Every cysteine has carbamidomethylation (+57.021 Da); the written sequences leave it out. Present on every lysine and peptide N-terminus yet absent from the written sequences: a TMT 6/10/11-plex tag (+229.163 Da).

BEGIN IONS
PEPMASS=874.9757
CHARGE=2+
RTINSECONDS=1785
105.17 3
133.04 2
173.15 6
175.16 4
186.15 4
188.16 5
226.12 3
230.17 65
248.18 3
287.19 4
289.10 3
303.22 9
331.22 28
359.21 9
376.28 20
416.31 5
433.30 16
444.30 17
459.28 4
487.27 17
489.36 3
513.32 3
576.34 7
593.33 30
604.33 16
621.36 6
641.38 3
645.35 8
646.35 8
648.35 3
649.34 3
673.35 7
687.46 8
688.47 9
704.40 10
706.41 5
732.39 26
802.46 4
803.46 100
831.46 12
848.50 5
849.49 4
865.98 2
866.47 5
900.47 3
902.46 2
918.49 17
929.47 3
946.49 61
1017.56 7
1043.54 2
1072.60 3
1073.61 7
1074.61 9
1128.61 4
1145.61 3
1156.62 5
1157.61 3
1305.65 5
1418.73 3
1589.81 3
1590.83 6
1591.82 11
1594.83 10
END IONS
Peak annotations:
- imm(C(cam)), 133.04
- whole tag, 230.17
- int(CQ), 289.10
- a1, 303.22
- b1, 331.22
- y1, 376.28
- a2, 416.31
- y2, 433.30
- b2, 444.30
- a3, 576.34
- y3, 593.33
- b3, 604.33
- a4, 704.40
- y4, 706.41
- b4, 732.39
- y5, 803.46
- b5, 831.46
- precursor-H2O++, 865.98
- precursor-NH3++, 866.47
- y6, 918.49
- b6-NH3, 929.47
- b6, 946.49
- y7, 1017.56
- b7, 1043.54
- y8, 1145.61
- b8, 1156.62
- y9, 1305.65
- y10, 1418.73
Candidate: TLCQVDPICGK
Probability: 0.99
Molecular formula: C69[13C]8H131N17[15N]2O22S2
Calculated mass: 1747.9367 Da
Protein match: Fibrillin-1 (FBN1, P35555)
Position in protein: 888-898
Organism: Homo sapiens
Termini: one end was not made by the enzyme
Residues the ladder does not order: none

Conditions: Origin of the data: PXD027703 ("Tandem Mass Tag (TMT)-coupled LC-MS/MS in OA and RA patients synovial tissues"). The specimen is from Homo sapiens. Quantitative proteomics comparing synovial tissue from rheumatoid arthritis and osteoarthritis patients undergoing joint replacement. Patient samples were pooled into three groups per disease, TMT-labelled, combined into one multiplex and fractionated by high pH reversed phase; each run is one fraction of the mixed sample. Experimental condition: run type: fraction series; material: synovial tissue; mixed groups: rheumatoid arthritis pools and osteoarthritis pools; extract: high pH reversed-phase peptide fraction. Peptides were produced with trypsin as the protease. Mass spectrometer Q Exactive, fragmentation HCD.